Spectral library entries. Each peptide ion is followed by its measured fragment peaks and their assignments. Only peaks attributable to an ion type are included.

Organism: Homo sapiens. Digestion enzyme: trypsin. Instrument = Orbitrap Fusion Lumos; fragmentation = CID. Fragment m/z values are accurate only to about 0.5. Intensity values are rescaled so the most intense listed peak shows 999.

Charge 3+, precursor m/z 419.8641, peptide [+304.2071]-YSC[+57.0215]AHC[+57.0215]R
[175.20,65] "y1"
[236.84,396] "y3²⁺"
[272.37,202] "y4²⁺"
[335.27,574] "y2"
[352.22,188] "y5²⁺"
[395.73,204] "y6²⁺"
[414.03,900] "prec-H2O³⁺"
[462.42,237] "b5²⁺"
[468.38,366] "b1"
[472.27,999] "y3"
[473.27,119] "y3 13C"
[537.39,149] "b2-H2O"
[542.26,86] "b6²⁺"
[543.25,670] "y4"
[544.19,109] "y4 13C"
[555.37,358] "b2"
[703.32,96] "y5"
[715.33,196] "b3"
[716.22,83] "b3 13C"
[786.30,237] "b4"
[787.38,53] "b4 13C"
Conf.: 0.99

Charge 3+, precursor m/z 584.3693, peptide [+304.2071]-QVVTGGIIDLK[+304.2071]
[423.94,38] "b6²⁺"
[451.39,680] "y1"
[452.42,86] "y1 13C"
[480.59,454] "b7²⁺"
[537.03,641] "b8²⁺"
[564.43,151] "y2"
[565.40,26] "y2 13C"
[594.53,242] "b9²⁺"
[631.36,59] "b3"
[651.16,999] "b10²⁺"
[679.48,196] "y3"
[680.50,41] "y3 13C"
[792.44,62] "y4"
[793.27,25] "y4 13C"
[846.52,83] "b6"
[847.57,14] "b6 13C"
[959.48,47] "b7"
[1187.61,25] "b9"
Conf.: 0.99